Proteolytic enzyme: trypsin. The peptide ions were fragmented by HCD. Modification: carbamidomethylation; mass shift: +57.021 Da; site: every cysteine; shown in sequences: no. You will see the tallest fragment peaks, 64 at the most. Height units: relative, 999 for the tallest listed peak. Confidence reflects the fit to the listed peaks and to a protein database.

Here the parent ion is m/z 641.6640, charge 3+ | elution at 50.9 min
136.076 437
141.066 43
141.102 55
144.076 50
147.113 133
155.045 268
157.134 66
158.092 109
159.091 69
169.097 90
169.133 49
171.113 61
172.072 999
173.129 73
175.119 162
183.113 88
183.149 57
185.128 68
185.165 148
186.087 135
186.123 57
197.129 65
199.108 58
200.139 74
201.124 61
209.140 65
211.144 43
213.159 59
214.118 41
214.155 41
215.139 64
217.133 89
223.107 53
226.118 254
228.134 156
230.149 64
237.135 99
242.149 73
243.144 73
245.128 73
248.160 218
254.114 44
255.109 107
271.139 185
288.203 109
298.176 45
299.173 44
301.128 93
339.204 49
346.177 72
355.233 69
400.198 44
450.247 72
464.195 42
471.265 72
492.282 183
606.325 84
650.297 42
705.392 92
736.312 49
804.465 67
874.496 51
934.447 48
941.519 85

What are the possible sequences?
GNVLNASYYHVVNPFTK (confident)

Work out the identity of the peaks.
m/z 172.07: b2
m/z 136.08: imm. Y
m/z 155.05: b2-NH3
m/z 248.16: y2
m/z 271.14: b3
m/z 492.28: y4
m/z 228.13: internal LN
m/z 185.17: internal VL-CO
m/z 186.09: internal NA
m/z 147.11: y1
m/z 158.09: internal NA-CO
m/z 237.14: internal HV
m/z 301.13: internal YH
m/z 705.39: y6
m/z 217.13: internal PF-CO
m/z 941.52: y8
m/z 606.33: y5
m/z 200.14: internal LN-CO
m/z 243.14: a3
m/z 245.13: internal PF
m/z 471.27: y8++
m/z 450.25: internal HVVN
m/z 346.18: internal PFT
m/z 804.47: y7
m/z 209.14: internal HV-CO
m/z 230.15: y2-H2O
m/z 213.16: internal VL
m/z 186.12: internal NV-CO
m/z 144.08: a2
m/z 400.20: internal YHV
m/z 254.11: b3-NH3
m/z 299.17: internal LNA
m/z 464.20: internal YYH
m/z 214.12: internal NV